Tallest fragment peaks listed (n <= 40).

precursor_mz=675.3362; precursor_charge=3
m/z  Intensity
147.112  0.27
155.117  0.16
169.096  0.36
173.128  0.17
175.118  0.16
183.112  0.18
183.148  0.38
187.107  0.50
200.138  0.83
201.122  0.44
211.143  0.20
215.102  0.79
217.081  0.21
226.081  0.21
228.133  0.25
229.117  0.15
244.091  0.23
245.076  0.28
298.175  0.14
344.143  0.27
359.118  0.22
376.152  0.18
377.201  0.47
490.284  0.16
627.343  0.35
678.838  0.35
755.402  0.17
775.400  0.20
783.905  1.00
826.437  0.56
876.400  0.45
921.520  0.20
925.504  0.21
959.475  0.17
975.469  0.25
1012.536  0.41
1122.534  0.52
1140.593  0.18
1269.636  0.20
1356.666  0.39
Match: VDENPLSEQSVAQHITEK [confident, 99%]
Modified residues: none
Formula: C85H138N24O33
Calculated monoisotopic mass: 2022.9858 Da
Bond coverage: 14 of 17
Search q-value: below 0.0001
Source protein: Coatomer subunit zeta (COPZ2, A0A671U233)
Residues: 151-168
Neutral mass: 2022.987 Da
Residues whose order the peaks leave open: V1-D2, P5-L6, T16-E17
Annotated peaks: y1 at 147.112, LS-28 internal at 173.128, LS-18 internal at 183.112, PL-28 internal at 183.148, a2 at 187.107, LS internal at 201.122, PL internal at 211.143, b2 at 215.102, SE internal at 217.081, EN-18 internal at 226.081, EN internal at 244.091, DE internal at 245.076, PLS internal at 298.175, b3 at 344.143, DEN internal at 359.118, y3 at 377.201, y4 at 490.284, y5 at 627.343, y12(2+) at 678.838, y6 at 755.402, y14(2+) at 783.905, y7 at 826.437, y8 at 925.504, y9 at 1012.536, y10 at 1140.593, y11 at 1269.636, y12 at 1356.666

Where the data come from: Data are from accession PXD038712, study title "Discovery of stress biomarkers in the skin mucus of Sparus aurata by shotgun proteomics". The analysed material came from Sparus aurata. Experimental condition: material: skin mucus; treatment: hypoxia. Protease for the digest: trypsin. Mass spectrometer: Q Exactive.